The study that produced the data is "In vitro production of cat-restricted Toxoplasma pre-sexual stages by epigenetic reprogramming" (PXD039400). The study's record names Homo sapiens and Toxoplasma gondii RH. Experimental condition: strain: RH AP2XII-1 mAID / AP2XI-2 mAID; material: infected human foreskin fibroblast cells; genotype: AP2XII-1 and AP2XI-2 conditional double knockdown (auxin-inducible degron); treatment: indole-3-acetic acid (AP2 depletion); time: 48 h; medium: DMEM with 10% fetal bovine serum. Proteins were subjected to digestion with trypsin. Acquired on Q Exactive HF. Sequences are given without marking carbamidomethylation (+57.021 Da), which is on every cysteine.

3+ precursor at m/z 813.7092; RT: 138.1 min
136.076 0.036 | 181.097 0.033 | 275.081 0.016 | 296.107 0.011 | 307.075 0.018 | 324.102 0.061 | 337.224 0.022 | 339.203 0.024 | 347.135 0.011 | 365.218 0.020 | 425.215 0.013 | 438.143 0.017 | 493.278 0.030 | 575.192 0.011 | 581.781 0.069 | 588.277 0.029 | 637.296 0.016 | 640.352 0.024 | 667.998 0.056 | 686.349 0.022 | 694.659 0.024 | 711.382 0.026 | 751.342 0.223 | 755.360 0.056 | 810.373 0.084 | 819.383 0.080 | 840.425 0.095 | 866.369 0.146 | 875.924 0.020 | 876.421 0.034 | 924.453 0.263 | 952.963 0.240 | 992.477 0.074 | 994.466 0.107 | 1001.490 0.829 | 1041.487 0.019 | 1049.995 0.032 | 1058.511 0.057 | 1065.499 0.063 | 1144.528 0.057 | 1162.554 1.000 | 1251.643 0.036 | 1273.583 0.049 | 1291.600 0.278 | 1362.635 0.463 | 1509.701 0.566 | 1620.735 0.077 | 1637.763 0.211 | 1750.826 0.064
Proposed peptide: YCNPGPLQFAEPAKDYYYSR (prob. 99%)
Modifications: only the fixed ones
Molecular formula: C112H155N27O33S
Calculated monoisotopic mass: 2438.1001 Da
Bond coverage: 16 of 19
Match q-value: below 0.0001
Protein match: Pyrophosphate--fructose 6-phosphate 1-phosphotransferase (BN1205_067980, B9Q857)
Order taken from the database: Y1-C2, Y18-R20
Identified fragments:
  425.215 y3
  588.277 y4
  751.342 y5
  866.369 y6
  994.466 y7
  1065.499 y8
  1162.554 y9
  581.781 y9++
  1291.600 y10
  1362.635 y11
  1509.701 y12
  755.360 y12++
  1637.763 y13
  819.383 y13++
  875.924 y14++
  924.453 y15++
  952.963 y16++
  1001.490 y17++
  667.998 y17+++
  1058.511 y18++
  324.102 b2
  438.143 b3
  1273.583 y10-H2O
  637.296 y10-H2O++
  1620.735 y13-NH3
  810.373 y13-H2O++
  992.477 y17-H2O++
  1049.995 y18-NH3++
  575.192 b5-NH3
  296.107 a2
  275.081 int(CN)
  339.203 int(PLQ)
  365.218 int(PGPL)
  493.278 int(PGPLQ)
  686.349 int(PLQFAE)
  136.076 imm(Y)
  876.421 y14++ iso1